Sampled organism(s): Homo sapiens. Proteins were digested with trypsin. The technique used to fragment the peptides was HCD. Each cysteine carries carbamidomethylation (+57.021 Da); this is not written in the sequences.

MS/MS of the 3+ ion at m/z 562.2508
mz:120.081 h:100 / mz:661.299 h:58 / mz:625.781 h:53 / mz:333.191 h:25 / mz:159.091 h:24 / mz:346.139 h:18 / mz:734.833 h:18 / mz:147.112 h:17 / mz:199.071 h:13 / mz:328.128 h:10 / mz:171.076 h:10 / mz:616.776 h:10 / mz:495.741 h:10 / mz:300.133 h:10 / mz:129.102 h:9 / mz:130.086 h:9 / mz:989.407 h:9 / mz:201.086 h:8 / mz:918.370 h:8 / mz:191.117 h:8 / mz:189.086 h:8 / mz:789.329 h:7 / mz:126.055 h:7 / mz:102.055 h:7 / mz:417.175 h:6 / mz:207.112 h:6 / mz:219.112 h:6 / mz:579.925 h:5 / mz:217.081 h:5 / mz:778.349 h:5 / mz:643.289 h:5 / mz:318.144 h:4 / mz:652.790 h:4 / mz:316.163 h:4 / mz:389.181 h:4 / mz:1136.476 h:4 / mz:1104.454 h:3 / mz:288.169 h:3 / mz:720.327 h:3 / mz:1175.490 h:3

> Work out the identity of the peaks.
{"147.112": "y1", "333.191": "y2", "720.327": "y6", "495.741": "y8 2+", "625.781": "y10 2+", "661.299": "y11 2+", "734.833": "y12 2+", "778.349": "y13 2+", "217.081": "b2", "129.102": "y1-H2O", "130.086": "y1-NH3", "316.163": "y2-NH3", "616.776": "y10-H2O 2+", "652.790": "y11-NH3 2+", "199.071": "b2-H2O", "346.139": "b3-H2O", "417.175": "b4-H2O", "102.055": "a1", "189.086": "a2", "191.117": "int. FA-CO", "201.086": "int. AE", "219.112": "int. FA", "120.081": "immonium F", "159.091": "immonium W"}

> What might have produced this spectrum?
ESFAEMNRGSNEWK (0.99)

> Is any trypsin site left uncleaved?
1 skipped, after R8.

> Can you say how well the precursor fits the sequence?
Calculation gives m/z 562.2510, hence an error of -0.3 ppm.

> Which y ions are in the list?
y1, y2, y6, y8, y10, y11, y12 and y13.

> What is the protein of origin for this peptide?
Cytochrome c oxidase subunit 4 isoform 1, mitochondrial (COX4I1, P13073), residues 88 to 101.